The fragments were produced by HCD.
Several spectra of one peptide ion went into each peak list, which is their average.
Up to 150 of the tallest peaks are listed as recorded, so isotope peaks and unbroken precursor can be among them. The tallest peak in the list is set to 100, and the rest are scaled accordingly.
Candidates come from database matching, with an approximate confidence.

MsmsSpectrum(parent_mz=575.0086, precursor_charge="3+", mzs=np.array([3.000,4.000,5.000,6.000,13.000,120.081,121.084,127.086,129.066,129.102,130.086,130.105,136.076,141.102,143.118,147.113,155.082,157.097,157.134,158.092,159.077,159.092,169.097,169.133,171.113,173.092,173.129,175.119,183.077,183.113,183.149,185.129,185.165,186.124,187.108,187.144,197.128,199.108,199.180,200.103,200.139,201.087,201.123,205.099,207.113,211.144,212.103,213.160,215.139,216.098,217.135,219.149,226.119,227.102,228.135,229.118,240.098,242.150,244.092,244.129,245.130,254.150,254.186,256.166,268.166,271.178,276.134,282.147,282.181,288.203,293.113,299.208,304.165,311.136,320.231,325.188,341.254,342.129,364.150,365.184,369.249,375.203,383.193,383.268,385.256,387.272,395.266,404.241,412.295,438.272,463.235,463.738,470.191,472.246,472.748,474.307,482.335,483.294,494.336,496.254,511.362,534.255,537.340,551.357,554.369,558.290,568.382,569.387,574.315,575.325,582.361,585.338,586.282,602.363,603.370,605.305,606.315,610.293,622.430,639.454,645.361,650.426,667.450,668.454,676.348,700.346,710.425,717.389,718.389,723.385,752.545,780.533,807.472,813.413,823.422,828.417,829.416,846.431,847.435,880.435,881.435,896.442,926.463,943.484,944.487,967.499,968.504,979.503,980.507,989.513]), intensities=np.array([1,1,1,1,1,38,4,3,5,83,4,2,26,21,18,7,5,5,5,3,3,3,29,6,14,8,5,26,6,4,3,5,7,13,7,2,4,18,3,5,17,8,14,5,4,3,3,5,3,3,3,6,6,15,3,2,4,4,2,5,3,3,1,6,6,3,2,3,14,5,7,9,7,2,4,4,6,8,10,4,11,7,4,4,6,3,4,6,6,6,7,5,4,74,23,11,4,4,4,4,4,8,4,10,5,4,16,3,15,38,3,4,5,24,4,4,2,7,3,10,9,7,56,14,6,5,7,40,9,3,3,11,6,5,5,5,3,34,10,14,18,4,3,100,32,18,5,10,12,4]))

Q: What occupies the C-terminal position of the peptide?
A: That is arginine (R).

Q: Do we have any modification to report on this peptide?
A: Affirmative: carbamidomethylation on the N-terminus.

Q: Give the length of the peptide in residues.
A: 15 residues in total.

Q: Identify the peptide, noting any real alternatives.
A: (cam)-IKLVGVIPEDQSVLR, strong, 95%

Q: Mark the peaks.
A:
  129.102 internal VG-28
  130.105 internal VG-28 isotope
  141.102 b2-18^2+
  143.118 a1
  157.097 internal VG
  158.092 y1-17
  169.097 internal SV-18
  171.113 b1
  175.119 y1
  183.149 internal IP-28
  185.165 internal LV-28
  187.108 internal SV
  199.108 internal PE-28
  211.144 internal IP
  213.160 internal LV
  216.098 internal QS
  227.102 internal PE
  244.092 internal DQ
  256.166 internal VGV
  271.178 y2-17
  282.181 b2-17
  288.203 y2
  299.208 b2
  341.254 internal KLV
  342.129 internal PED
  369.249 internal LVGV
  387.272 y3
  395.266 b3-17
  412.295 b3
  470.191 internal PEDQ
  472.246 y8^2+
  472.748 y8^2+ isotope
  474.307 y4
  494.336 b4-17
  511.362 b4
  551.357 b5-17
  568.382 b5
  569.387 b5 isotope
  585.338 y5-17
  602.363 y5
  603.370 y5 isotope
  639.454 a6
  650.426 b6-17
  667.450 b6
  668.454 b6 isotope
  717.389 y6
  718.389 y6 isotope
  752.545 a7
  780.533 b7
  828.417 y7-18
  829.416 y7-18 isotope
  846.431 y7
  847.435 y7 isotope
  926.463 y8-17
  943.484 y8
  944.487 y8 isotope